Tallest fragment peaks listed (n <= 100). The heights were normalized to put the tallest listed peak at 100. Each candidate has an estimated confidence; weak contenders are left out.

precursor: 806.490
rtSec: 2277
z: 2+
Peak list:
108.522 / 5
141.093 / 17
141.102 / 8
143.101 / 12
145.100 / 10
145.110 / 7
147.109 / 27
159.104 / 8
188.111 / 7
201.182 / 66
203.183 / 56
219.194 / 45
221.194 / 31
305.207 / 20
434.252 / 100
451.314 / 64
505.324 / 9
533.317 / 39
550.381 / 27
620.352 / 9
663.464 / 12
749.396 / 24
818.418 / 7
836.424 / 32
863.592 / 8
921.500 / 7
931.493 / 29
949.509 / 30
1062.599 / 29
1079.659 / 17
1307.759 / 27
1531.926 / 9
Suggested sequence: [iTRAQ8plex]-EVSESIIVK[iTRAQ8plex] 99%
Modifications: an iTRAQ 8-plex tag on the N-terminus and an iTRAQ 8-plex tag on K9
Bonds covered: 8 of 8
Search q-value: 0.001
Residues the ladder does not order: none
Interpreted peaks: 451.31 [y1]; 550.38 [y2]; 663.46 [y3]; 863.59 [y5]; 1079.66 [y7]; 434.25 [b1]; 533.32 [b2]; 620.35 [b3]; 749.40 [b4]; 836.42 [b5]; 949.51 [b6]; 1062.60 [b7]; 818.42 [b5-H2O]; 931.49 [b6-H2O]; 505.32 [a2]

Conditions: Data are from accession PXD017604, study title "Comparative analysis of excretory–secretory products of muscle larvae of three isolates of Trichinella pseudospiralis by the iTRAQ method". Sample species: Trichinella pseudospiralis. ES proteins digested enzymatically, labelled with iTRAQ (113/117 USA, 114/118 AUS, 115/119 RUS), pooled and fractionated; LC-MS/MS on Q Exactive. Conditions of this sample: material: excretory-secretory products of muscle larvae; time: muscle larva stage; isolates mixed: USA, Australia, Russia (2 channels each). Digestion protease: trypsin. MS used: Q Exactive.